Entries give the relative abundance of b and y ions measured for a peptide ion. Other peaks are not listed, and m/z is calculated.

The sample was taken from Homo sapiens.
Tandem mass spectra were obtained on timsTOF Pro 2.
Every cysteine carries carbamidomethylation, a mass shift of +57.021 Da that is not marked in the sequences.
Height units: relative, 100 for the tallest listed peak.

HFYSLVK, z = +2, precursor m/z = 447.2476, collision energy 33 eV
    285.135,100.0 (b2)
    359.265,49.0 (y3)
    446.297,12.6 (y4)
    448.198,22.7 (b3)
    535.230,17.7 (b4)
    609.361,21.2 (y5)

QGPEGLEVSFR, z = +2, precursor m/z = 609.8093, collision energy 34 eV
    283.140,36.0 (b3)
    322.187,24.4 (y2)
    409.219,37.1 (y3)
    469.204,19.8 (b5)
    508.288,69.5 (y4)
    637.330,29.4 (y5)
    750.414,28.9 (y6)
    807.436,100.0 (y7)
    810.399,35.0 (b8)
    936.479,27.9 (y8)
    1033.531,26.9 (y9)
    1090.553,40.1 (y10)

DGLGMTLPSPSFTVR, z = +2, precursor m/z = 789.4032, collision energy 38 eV
    286.140,63.5 (b3)
    343.161,22.2 (b4)
    375.235,20.5 (y3)
    474.202,21.5 (b5)
    575.249,27.8 (b6)
    609.336,17.7 (y5)
    688.333,22.6 (b7)
    706.388,36.1 (y6)
    793.420,3.5 (y7)
    890.473,100.0 (y8)
    969.471,13.5 (b10)
    1003.557,13.2 (y9)
    1104.605,7.6 (y10)
    1235.645,17.4 (y11)

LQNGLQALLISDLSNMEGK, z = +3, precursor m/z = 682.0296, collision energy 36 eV
    413.214,79.3 (b4)
    464.217,42.4 (y4)
    526.298,29.3 (b5)
    578.260,58.7 (y5)
    654.357,68.5 (b6)
    665.292,65.2 (y6)
    725.394,53.3 (b7)
    778.376,84.8 (y7)
    838.478,21.7 (b8)
    893.403,55.4 (y8)
    951.562,20.7 (b9)
    980.435,80.4 (y9)
    1064.646,43.5 (b10)
    1093.519,100.0 (y10)
    1206.604,59.8 (y11)

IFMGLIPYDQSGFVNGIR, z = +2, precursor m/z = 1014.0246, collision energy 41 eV
    449.222,82.3 (b4)
    562.306,25.7 (b5)
    675.390,100.0 (b6)
    849.458,54.0 (y8)
    935.506,8.0 (b8)
    977.516,82.3 (y9)
    1092.543,18.6 (y10)
    1255.607,24.8 (y11)
    1352.659,67.2 (y12)
    1465.743,44.2 (y13)
    1568.782,8.9 (b14)

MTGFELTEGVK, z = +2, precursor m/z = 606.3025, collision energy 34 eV
    290.117,16.8 (b3)
    533.293,50.3 (y5)
    646.377,100.0 (y6)
    775.420,46.1 (y7)
    922.488,42.0 (y8)
    979.509,20.3 (y9)
    1080.557,27.3 (y10)

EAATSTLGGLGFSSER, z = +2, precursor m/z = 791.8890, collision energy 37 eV
    373.172,91.7 (b4)
    682.315,36.1 (y6)
    731.357,37.0 (b8)
    788.378,21.3 (b9)
    795.400,73.1 (y7)
    852.421,21.3 (y8)
    909.442,100.0 (y9)
    1022.527,23.1 (y10)
    1105.552,59.3 (b12)
    1123.574,57.4 (y11)
    1210.606,38.0 (y12)